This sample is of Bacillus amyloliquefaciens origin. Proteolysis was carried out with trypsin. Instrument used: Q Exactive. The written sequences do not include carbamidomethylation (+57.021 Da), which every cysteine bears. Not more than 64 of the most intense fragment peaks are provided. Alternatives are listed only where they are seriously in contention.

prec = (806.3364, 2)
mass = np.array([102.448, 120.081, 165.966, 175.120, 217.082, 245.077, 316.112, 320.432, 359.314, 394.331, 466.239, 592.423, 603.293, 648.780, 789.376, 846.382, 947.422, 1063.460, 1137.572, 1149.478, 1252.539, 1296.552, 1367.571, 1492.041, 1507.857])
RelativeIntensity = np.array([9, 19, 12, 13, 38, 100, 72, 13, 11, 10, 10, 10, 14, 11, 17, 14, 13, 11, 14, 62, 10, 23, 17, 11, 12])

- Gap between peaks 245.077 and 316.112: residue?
  Measured gap 71.035 versus residue mass 71.037: a match to alanine (A).

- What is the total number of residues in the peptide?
  It has 13 residues.

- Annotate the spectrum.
  120.081 -> F immonium, 175.120 -> y1, 217.082 -> a2, 245.077 -> b2, 316.112 -> b3, 466.239 -> y3, 603.293 -> y4, 648.780 -> y10++, 846.382 -> y6, 947.422 -> y7, 1149.478 -> y9, 1296.552 -> y10, 1367.571 -> y11

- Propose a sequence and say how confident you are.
  DEAFSDTNEHQYR - 0.99

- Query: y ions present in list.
  y1, y3, y4, y6, y7, y9, y10 and y11.

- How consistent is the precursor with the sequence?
  -0.9 ppm, based on a calculated m/z of 806.3371.

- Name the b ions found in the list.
  b2 and b3.

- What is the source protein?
  YunG (PV946_17950, A0AAP3YIC6), residues 87 to 99.